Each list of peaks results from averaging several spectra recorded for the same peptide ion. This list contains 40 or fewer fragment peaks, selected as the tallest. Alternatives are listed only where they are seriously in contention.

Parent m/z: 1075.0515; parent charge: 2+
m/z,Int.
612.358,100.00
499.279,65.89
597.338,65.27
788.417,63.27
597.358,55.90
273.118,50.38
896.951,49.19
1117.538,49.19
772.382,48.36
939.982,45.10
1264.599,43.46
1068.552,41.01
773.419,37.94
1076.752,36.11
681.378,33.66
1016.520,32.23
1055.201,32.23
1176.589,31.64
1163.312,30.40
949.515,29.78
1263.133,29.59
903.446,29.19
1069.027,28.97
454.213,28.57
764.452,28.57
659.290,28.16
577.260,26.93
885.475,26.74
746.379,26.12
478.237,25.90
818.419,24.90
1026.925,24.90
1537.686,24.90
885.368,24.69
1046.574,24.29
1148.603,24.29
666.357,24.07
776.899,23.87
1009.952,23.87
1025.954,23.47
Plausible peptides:
1. NSAILIC(cam)LFDVDGDSLLQR, probable, 90%
Modified residues: carbamidomethylation on C7 | Intensity explained: 34%
Ion assignments:
y7 788.417
y8 +D 903.446
y10 +DV 1117.538
y11 +F 1264.599
y13 +C(cam)L 1537.686
b3 +NSA 273.118
b5 +IL 499.279
b6 +I 612.358
b7 +C(cam) 772.382
b8 +L 885.475

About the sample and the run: The analysed material came from Zea mays. Dissociation method: CID.